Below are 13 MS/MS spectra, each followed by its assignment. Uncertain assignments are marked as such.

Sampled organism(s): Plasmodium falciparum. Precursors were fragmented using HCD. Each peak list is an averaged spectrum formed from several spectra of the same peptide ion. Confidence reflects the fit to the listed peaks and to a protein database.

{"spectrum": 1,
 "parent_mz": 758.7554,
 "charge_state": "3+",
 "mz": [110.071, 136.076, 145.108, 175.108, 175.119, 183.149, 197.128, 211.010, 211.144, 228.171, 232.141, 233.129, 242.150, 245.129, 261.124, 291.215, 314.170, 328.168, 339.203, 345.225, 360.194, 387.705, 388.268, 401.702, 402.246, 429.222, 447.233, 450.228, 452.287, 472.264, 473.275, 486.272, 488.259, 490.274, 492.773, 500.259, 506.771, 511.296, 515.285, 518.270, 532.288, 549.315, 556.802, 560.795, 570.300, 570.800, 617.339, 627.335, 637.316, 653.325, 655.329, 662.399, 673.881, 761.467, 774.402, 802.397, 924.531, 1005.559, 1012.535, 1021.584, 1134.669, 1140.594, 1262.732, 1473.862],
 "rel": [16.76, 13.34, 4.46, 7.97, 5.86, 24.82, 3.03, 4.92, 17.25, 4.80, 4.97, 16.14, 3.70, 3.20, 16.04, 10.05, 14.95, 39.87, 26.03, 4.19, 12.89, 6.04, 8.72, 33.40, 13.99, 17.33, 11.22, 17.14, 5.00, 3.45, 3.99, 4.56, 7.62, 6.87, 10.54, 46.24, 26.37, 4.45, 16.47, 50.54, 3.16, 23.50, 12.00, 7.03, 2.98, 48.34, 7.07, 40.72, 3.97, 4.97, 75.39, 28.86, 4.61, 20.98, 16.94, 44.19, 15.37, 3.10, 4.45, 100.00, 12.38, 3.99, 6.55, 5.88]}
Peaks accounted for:
175.119	y1 +R
345.225	y3 +LG
402.246	y4 +G
549.315	y5 +F
662.399	y6 +L
761.467	y7 +V
924.531	y8 +Y
1021.584	y9 +P
511.296	y9^2+
1134.669	y10 +L
1262.732	y11 +Q
232.141	b1 +[iTRAQ4plex]-S
447.233	b3 +QS
518.270	b4 +A
655.329	b5 +H
328.168	b5^2+
802.397	b6 +F
401.702	b6^2+
450.228	b7^2+ +P
1012.535	b8 +L
506.771	b8^2+
1140.594	b9 +Q
570.800	b9^2+
532.288	y5-17
429.222	b3-18
500.259	b4-18
637.316	b5-18
490.274	a4
627.335	a5
774.402	a6
183.149	int PL-28
211.144	int PL
233.129	int PY-28
242.150	int LQ
245.129	int FP
261.124	int PY
339.203	int PLQ
360.194	int PYV
452.287	int PLQL
473.275	int LPYV
486.272	int FPLQ
110.071	H immonium
136.076	Y immonium
145.108	cleaved tag
Call: [iTRAQ4plex]-SQSAHFPLQLPYVLFGLGR - confident
Stretches of unproven order: Q2-S3, L17-G18

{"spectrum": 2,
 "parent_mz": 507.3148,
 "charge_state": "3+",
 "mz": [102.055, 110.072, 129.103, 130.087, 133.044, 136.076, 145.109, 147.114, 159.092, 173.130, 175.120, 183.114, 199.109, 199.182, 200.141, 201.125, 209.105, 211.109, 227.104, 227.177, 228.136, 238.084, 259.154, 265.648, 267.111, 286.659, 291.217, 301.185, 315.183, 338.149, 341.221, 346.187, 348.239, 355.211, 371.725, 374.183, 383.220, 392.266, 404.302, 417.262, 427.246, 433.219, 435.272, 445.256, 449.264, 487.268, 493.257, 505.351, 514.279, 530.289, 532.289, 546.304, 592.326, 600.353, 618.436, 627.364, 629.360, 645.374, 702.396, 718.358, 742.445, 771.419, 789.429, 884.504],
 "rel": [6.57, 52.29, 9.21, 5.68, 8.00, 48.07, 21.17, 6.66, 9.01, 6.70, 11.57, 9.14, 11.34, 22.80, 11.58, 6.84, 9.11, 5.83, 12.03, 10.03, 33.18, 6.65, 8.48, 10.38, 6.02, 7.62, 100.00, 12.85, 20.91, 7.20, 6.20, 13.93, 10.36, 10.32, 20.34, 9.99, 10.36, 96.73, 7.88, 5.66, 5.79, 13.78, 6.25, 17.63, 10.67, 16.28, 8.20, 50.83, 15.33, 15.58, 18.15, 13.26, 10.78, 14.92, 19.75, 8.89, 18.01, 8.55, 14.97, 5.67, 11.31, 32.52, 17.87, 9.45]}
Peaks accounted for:
291.217	y1 +K[iTRAQ4plex]
392.266	y2 +T
505.351	y3 +I
618.436	y4 +I
259.154	b1 +[iTRAQ4plex]-N
346.187	b2 +S
445.256	b3 +V
532.289	b4 +S
645.374	b5 +L
702.396	b6 +G
789.429	b7 +S
427.246	b3-18
514.279	b4-18
627.364	b5-18
771.419	b7-18
884.504	b8-18
417.262	a3
173.130	int SL-28
183.114	int SL-18
199.182	int II-28
201.125	int SL
227.177	int II
145.109	cleaved tag
Call: [iTRAQ4plex]-NSVSLGSIIITK[iTRAQ4plex] - confident
Stretches of unproven order: none

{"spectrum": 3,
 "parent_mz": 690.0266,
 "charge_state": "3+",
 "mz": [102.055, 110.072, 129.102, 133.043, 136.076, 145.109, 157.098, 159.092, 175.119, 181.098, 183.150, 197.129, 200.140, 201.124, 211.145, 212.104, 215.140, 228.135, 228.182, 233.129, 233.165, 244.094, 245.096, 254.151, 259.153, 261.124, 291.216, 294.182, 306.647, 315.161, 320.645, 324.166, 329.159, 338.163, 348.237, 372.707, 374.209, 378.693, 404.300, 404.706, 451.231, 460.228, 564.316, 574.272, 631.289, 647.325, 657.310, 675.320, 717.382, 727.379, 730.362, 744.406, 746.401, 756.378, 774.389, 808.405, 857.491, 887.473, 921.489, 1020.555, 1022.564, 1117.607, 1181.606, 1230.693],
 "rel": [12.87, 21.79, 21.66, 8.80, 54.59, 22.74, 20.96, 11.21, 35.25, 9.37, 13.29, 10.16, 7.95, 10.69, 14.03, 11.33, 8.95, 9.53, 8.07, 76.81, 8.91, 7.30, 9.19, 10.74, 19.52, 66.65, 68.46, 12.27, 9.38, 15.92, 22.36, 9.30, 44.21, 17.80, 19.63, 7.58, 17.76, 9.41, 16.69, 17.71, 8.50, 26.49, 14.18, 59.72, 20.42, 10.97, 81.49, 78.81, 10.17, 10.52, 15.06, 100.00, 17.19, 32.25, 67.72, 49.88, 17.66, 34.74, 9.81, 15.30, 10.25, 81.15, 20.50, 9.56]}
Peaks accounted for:
175.119	y1 +R
451.231	y3 +FE
564.316	y4 +L
808.405	y6 +PM[Oxidation]
404.706	y6^2+
921.489	y7 +L
1181.606	y9 +PY
259.153	b1 +[iTRAQ4plex]-N
460.228	b3 +SN
574.272	b4 +N
675.320	b5 +T
774.389	b6 +V
887.473	b7 +L
744.406	y6-64
372.707	y6-64^2+
857.491	y7-64
1020.555	y8-64
1117.607	y9-64
1230.693	y10-64
329.159	b2-17
657.310	b5-18
756.378	b6-18
647.325	a5
746.401	a6
183.150	int LP-28
201.124	int TV
211.145	int LP
233.129	int PY-28
245.096	int PM[Oxidation]
261.124	int PY
374.209	int LPY
102.055	E immonium
136.076	Y immonium
145.109	cleaved tag
Call: [iTRAQ4plex]-NSNNTVLPYLPM[Oxidation]LFER - confident
Stretches of unproven order: S2-N3, P8-Y9, P11-M12, F14-E15

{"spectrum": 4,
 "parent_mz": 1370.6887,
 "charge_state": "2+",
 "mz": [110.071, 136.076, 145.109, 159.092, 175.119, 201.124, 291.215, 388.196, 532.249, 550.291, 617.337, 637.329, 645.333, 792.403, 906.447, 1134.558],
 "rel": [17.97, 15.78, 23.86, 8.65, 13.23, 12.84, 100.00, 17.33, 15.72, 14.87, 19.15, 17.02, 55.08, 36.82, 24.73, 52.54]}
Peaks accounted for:
291.215	y1 +K[iTRAQ4plex]
550.291	y4 +GSD
637.329	y5 +S
388.196	b2 +[iTRAQ4plex]-QD
532.249	b4 +SG
645.333	b5 +L
792.403	b6 +F
906.447	b7 +N
1134.558	b9 +LD
617.337	a5
201.124	int SI
145.109	cleaved tag
Call: [iTRAQ4plex]-QDSGLFNLDPSILNSNMLSGSDK[iTRAQ4plex] - probable
Stretches of unproven order: Q1-D2, S3-G4, L8-D9, P10-L18, G20-D22

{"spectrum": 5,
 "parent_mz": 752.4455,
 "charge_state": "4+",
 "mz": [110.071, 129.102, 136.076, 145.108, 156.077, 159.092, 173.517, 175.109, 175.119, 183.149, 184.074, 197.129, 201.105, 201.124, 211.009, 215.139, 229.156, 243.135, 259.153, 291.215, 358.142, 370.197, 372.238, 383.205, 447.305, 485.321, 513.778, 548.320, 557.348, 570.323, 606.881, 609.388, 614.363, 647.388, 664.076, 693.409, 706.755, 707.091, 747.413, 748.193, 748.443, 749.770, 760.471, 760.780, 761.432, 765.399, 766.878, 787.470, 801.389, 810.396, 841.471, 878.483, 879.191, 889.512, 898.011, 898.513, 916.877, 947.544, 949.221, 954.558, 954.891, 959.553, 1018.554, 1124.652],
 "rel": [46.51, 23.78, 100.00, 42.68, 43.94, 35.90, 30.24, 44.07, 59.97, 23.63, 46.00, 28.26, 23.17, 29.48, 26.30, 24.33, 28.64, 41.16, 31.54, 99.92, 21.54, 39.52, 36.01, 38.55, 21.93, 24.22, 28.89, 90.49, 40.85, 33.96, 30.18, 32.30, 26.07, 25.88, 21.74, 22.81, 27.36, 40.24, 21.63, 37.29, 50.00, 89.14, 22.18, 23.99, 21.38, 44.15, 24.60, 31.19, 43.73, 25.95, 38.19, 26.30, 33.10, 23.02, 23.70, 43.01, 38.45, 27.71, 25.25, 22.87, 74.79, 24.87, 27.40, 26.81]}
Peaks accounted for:
175.119	y1 +R
548.320	y4 +PYL
647.388	y5 +V
760.471	y6 +I
889.512	y7 +E
1018.554	y8 +E
898.011	y13^2+
947.544	y14^2+ +V
760.780	y16^3+ +NK[iTRAQ4plex]
916.877	y20^3+
259.153	b1 +[iTRAQ4plex]-N
372.238	b2 +L
485.321	b3 +L
614.363	b4 +E
557.348	b7^2+ +INK[iTRAQ4plex]
606.881	b8^2+ +V
609.388	b12^3+
706.755	b14^3+ +YE
749.770	b15^3+ +E
787.470	b16^3+ +I
748.193	precursor-17^4+
197.129	int VP
215.139	int LE-28
243.135	int LE
136.076	Y immonium
145.108	cleaved tag
707.091	b14^3+ iso1
748.443	precursor-17^4+ iso1
898.513	y13^2+ iso1
Call: [iTRAQ4plex]-NLLEINK[iTRAQ4plex]VIVK[iTRAQ4plex]EYEEIVPYLR - confident
Stretches of unproven order: N6-K7, I9-E12, P18-L20

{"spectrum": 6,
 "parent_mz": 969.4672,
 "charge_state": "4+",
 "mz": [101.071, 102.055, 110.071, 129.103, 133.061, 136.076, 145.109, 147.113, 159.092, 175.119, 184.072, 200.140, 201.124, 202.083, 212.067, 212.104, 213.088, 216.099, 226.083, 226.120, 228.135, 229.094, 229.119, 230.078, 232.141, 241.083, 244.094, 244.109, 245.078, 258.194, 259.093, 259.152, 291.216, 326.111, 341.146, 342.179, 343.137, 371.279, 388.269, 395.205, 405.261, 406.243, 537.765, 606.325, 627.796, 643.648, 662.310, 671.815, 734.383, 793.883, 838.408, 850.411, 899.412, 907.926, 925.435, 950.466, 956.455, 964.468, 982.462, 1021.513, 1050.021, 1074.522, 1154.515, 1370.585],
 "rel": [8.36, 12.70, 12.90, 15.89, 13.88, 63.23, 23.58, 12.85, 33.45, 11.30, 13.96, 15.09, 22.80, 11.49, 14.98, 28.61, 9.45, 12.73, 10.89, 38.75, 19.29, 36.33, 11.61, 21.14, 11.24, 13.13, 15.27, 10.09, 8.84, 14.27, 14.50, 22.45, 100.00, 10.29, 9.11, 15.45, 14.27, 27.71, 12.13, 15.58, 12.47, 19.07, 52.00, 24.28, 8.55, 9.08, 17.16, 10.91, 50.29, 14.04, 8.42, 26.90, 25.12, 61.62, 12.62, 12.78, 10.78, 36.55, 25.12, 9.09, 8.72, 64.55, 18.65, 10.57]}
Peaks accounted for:
291.216	y1 +K[iTRAQ4plex]
406.243	y2 +D
606.325	y4 +AE
734.383	y6 +GA
259.152	b1 +[iTRAQ4plex]-N
793.883	b14^2+
907.926	b16^2+ +NN
964.468	b17^2+ +I
1154.515	b10-17
627.796	b11-18^2+
899.412	b16-17^2+
226.120	int GAP
342.179	int LNN
343.137	int NNN
101.071	Q immonium
102.055	E immonium
110.071	H immonium
159.092	W immonium
145.109	cleaved tag
Call: [iTRAQ4plex]-NPTSHSNSTTTSLNNNILGWEFGGGAPQNGAAEDK[iTRAQ4plex] - possible

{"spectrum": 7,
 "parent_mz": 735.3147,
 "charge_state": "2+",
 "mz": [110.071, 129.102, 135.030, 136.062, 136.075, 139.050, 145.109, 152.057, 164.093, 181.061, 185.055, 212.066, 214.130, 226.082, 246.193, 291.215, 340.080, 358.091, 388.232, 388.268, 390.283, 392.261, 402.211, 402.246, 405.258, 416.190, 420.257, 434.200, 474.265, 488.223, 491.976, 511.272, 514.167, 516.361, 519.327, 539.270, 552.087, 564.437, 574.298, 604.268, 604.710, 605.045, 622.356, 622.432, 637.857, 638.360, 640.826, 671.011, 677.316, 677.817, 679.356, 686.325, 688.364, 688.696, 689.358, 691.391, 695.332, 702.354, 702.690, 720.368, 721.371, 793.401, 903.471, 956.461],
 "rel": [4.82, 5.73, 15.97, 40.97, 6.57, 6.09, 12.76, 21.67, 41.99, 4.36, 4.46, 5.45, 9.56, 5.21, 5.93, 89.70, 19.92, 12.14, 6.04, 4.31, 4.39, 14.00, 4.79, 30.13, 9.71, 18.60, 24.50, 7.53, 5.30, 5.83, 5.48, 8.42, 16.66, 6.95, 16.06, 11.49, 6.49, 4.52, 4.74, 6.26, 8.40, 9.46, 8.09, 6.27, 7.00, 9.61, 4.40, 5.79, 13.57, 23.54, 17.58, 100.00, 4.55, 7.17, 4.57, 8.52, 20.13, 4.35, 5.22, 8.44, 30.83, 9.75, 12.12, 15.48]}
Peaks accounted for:
291.215	y1 +K[iTRAQ4plex]
420.257	y2 +E
519.327	y3 +V
679.356	y4 +C[Carbamidomethyl]
793.401	y5 +N
956.461	y6 +Y
514.167	b3 +[iTRAQ4plex]-S[Phospho]SD
402.246	y2-18
416.190	b3-98
686.325	precursor-98^2+
136.075	Y immonium
145.109	cleaved tag
Call: [iTRAQ4plex]-S[Phospho]SDYNC[Carbamidomethyl]VEK[iTRAQ4plex] - likely; or [iTRAQ4plex]-SS[Phospho]DYNC[Carbamidomethyl]VEK[iTRAQ4plex] - unlikely

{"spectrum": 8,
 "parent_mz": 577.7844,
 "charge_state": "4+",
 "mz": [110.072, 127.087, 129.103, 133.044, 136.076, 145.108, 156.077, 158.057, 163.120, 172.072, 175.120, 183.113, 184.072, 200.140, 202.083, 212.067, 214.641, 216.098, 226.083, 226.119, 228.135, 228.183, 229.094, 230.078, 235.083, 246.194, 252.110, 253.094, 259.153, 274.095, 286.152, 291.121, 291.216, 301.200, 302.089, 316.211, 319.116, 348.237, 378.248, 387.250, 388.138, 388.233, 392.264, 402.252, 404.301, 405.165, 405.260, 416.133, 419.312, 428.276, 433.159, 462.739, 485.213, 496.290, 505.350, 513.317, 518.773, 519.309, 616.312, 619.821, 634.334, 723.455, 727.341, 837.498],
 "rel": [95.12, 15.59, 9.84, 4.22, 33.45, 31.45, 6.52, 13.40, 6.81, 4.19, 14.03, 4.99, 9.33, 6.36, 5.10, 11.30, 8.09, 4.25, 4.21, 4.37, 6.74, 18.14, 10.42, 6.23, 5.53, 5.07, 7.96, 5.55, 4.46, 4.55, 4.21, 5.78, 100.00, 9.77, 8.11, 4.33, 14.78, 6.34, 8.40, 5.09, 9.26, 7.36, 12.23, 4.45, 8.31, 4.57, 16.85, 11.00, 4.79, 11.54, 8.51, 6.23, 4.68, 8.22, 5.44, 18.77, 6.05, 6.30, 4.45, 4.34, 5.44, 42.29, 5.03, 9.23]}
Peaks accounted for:
291.216	y1 +K[iTRAQ4plex]
405.260	y2 +N
519.309	y3 +N
634.334	y4 +D
259.153	b1 +[iTRAQ4plex]-N
485.213	b7^2+
387.250	y2-18
388.233	y2-17
616.312	y4-18
110.072	H immonium
145.108	cleaved tag
Call: [iTRAQ4plex]-NEHTNNDLLNIDHDNNK[iTRAQ4plex] - probable
Stretches of unproven order: E2-D7, L8-H13

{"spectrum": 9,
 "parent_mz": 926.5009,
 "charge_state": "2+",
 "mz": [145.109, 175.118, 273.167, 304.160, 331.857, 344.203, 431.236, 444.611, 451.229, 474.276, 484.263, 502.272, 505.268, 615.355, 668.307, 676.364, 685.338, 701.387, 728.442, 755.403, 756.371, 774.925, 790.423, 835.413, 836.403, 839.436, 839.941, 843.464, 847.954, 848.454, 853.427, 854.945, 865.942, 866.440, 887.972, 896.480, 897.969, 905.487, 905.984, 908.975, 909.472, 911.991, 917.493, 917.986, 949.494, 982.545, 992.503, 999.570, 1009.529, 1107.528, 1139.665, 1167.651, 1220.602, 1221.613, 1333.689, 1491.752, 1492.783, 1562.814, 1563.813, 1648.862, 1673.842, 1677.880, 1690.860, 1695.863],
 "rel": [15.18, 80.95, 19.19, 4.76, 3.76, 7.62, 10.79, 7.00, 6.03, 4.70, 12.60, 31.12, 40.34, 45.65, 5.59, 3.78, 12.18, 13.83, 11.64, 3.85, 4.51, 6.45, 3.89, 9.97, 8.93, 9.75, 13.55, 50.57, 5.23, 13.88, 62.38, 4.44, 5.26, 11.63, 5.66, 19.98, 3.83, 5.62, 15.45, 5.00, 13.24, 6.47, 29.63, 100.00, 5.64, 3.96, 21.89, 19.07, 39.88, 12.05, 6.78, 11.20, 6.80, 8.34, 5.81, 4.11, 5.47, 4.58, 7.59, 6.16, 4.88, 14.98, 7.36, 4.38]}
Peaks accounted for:
175.118	y1 +R
304.160	y2 +E
451.229	y3 +F
685.338	y5 +PH
756.371	y6 +A
853.427	y7 +P
1009.529	y8 +R
505.268	y8^2+
790.423	y14^2+
273.167	b1 +[iTRAQ4plex]-Q
344.203	b2 +A
431.236	b3 +S
502.272	b4 +A
615.355	b5 +L
728.442	b6 +I
843.464	b7 +D
999.570	b8 +R
1167.651	b10 +PA
701.387	b12^2+ +PH
774.925	b13^2+ +F
1677.880	b14 +E
839.436	b14^2+
668.307	y5-17
835.413	y7-18
836.403	y7-17
992.503	y8-17
1107.528	y9-17
1220.602	y10-17
1333.689	y11-17
1491.752	y13-17
1562.814	y14-17
484.263	b4-18
982.545	b8-17
474.276	a4
1139.665	a10
917.493	precursor-18^2+
917.986	precursor-17^2+
145.109	cleaved tag
839.941	b14^2+ iso1
1221.613	y10-17 iso1
1563.813	y14-17 iso1
Call: [iTRAQ4plex]-QASALIDRPAPHFER - confident
Stretches of unproven order: P11-H12

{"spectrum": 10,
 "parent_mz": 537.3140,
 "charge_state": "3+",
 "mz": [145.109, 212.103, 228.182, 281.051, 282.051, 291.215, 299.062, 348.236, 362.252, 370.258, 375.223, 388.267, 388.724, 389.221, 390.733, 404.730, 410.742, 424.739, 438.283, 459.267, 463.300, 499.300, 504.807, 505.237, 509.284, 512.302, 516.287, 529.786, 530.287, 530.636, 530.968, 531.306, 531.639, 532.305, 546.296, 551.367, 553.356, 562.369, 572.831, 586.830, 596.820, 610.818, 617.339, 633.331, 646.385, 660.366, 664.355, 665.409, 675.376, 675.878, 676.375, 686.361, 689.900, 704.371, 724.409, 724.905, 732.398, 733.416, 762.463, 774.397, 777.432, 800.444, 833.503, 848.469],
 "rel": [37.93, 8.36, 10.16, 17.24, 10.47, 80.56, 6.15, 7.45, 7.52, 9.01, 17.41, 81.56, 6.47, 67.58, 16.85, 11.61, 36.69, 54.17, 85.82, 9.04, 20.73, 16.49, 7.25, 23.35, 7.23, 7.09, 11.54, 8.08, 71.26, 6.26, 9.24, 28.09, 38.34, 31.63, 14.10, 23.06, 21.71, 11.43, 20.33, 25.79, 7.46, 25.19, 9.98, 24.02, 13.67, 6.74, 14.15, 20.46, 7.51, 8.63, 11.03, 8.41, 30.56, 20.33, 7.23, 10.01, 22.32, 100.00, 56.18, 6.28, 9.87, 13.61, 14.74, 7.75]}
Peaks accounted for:
291.215	y1 +K[iTRAQ4plex]
438.283	y2 +F
551.367	y3 +I
665.409	y4 +N
762.463	y5 +P
833.503	y6 +A
553.356	y7^2+ +K[iTRAQ4plex]
646.385	y9^2+ +GE
689.900	y10^2+ +S
505.237	b4
777.432	b5 +K[iTRAQ4plex]
389.221	b5^2+
848.469	b6 +A
424.739	b6^2+
530.287	b8^2+ +PN
586.830	b9^2+ +I
660.366	b10^2+ +F
531.306	precursor-18^3+
531.639	precursor-17^3+
212.103	int PN
459.267	int GEK[iTRAQ4plex]
546.296	int SGEK[iTRAQ4plex]
145.109	cleaved tag
Call: [iTRAQ4plex]-SSGEK[iTRAQ4plex]APNIFK[iTRAQ4plex] - confident
Stretches of unproven order: G3-E4

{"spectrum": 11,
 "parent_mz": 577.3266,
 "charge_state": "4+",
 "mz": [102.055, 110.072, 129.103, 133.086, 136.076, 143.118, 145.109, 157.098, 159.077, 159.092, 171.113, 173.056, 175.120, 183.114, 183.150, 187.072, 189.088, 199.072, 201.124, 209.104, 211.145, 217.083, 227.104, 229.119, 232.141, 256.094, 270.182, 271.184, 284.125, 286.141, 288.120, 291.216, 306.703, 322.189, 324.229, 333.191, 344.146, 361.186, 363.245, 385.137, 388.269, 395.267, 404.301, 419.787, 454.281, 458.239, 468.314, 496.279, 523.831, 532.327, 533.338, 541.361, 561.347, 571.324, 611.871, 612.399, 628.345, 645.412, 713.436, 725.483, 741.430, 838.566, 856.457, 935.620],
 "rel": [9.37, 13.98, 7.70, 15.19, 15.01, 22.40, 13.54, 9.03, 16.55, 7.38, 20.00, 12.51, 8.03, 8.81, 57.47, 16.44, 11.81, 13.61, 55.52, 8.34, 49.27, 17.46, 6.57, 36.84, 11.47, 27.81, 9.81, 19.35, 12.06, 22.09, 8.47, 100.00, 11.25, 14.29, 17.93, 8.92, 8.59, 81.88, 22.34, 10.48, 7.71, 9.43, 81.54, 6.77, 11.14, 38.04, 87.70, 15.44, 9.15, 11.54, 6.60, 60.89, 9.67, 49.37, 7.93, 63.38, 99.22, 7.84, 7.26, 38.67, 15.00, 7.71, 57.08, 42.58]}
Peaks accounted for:
291.216	y1 +K[iTRAQ4plex]
404.301	y2 +L
541.361	y3 +H
271.184	y3^2+
612.399	y4 +A
306.703	y4^2+
725.483	y5 +I
363.245	y5^2+
838.566	y6 +I
419.787	y6^2+
935.620	y7 +P
468.314	y7^2+
561.347	y9^2+ +GE
611.871	y10^2+ +T
232.141	b1 +[iTRAQ4plex]-S
361.186	b2 +E
458.239	b3 +P
571.324	b4 +L
628.345	b5 +G
741.430	b6 +L
856.457	b7 +D
523.831	y8-18^2+
333.191	a2
713.436	a6
143.118	int LG-28
159.077	int TG
171.113	int LG
183.150	int PL-28
187.072	int GE
189.088	int DT-28
199.072	int DT-18
201.124	int LD-28
209.104	int AH
211.145	int PL
217.083	int DT
227.104	int EP
229.119	int LD
284.125	int GEP
286.141	int GLD
288.120	int TGE
322.189	int IAH
324.229	int PII
344.146	int DLD
395.267	int PIIA
496.279	int PLGLD
532.327	int PIIAH
645.412	int PIIAHL
102.055	E immonium
110.072	H immonium
145.109	cleaved tag
533.338	int PIIAH iso1
Call: [iTRAQ4plex]-SEPLGLDLDTGEPIIAHLK[iTRAQ4plex] - confident
Stretches of unproven order: L8-D9, G11-E12

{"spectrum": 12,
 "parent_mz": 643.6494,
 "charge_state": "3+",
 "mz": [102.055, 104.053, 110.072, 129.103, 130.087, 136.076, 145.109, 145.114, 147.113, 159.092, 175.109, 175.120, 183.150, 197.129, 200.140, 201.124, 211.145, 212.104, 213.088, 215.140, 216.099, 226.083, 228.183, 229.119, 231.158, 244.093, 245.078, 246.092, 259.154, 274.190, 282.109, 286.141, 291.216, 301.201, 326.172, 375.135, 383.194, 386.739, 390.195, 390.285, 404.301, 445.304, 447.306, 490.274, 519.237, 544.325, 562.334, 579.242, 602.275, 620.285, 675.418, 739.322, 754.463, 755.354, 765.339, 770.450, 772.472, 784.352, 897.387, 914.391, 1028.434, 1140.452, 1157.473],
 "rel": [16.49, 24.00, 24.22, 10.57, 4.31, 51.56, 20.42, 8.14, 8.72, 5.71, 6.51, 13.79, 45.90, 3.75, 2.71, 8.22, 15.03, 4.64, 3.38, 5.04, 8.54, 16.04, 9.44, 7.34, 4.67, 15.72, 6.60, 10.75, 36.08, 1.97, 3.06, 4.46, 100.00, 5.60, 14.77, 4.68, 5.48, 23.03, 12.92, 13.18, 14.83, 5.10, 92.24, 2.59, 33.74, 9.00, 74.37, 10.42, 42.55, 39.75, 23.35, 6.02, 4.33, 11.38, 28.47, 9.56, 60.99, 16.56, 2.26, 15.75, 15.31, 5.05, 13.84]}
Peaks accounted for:
291.216	y1 +K[iTRAQ4plex]
390.285	y2 +V
447.306	y3 +G
562.334	y4 +D
675.418	y5 +I
772.472	y6 +P
386.739	y6^2+
259.154	b1 +[iTRAQ4plex]-N
390.195	b2 +M
519.237	b3 +E
620.285	b4 +T
914.391	b6 +YM
1028.434	b7 +N
1157.473	b8 +E
274.190	y1-17
544.325	y4-18
754.463	y6-18
602.275	b4-18
765.339	b5-18
1140.452	b8-17
231.158	a1
183.150	int PI-28
201.124	int ID-28
211.145	int PI
216.099	int NE-28
226.083	int NE-18
229.119	int ID
244.093	int NE
246.092	int MN
286.141	int IDG
326.172	int PID
375.135	int MNE
383.194	int PIDG
102.055	E immonium
104.053	M immonium
136.076	Y immonium
145.109	cleaved tag
Call: [iTRAQ4plex]-NMETYMNEPIDGVK[iTRAQ4plex] - confident
Stretches of unproven order: Y5-M6

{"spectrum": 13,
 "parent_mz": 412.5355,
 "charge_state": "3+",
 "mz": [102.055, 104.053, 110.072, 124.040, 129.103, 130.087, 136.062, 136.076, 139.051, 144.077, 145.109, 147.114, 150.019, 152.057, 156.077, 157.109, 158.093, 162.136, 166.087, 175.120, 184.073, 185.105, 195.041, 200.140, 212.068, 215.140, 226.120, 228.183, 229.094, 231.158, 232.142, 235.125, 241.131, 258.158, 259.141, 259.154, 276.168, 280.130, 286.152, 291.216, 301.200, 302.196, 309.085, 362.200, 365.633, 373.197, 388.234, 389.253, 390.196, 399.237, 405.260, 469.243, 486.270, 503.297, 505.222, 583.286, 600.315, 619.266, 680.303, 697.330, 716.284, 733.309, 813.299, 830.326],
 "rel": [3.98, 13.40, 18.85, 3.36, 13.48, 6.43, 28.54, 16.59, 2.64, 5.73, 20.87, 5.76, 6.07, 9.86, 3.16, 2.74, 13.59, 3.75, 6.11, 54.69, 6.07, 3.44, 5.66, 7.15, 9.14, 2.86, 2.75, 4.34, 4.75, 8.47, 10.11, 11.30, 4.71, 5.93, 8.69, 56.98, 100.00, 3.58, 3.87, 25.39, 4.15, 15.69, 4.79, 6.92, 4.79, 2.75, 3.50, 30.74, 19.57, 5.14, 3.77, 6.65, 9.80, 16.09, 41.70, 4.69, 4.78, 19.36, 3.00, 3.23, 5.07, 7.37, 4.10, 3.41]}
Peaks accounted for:
175.120	y1 +R
276.168	y2 +T
389.253	y3 +I
503.297	y4 +N
259.154	b1 +[iTRAQ4plex]-N
390.196	b2 +M
505.222	b3 +D
619.266	b4 +N
733.309	b5 +N
157.109	y1-18
158.093	y1-17
258.158	y2-18
259.141	y2-17
486.270	y4-17
600.315	y5-17
716.284	b5-17
830.326	b6-17
231.158	a1
362.200	a2
215.140	int IT
229.094	int NN
104.053	M immonium
145.109	cleaved tag
Call: [iTRAQ4plex]-NMDNNNITR - confident
Stretches of unproven order: none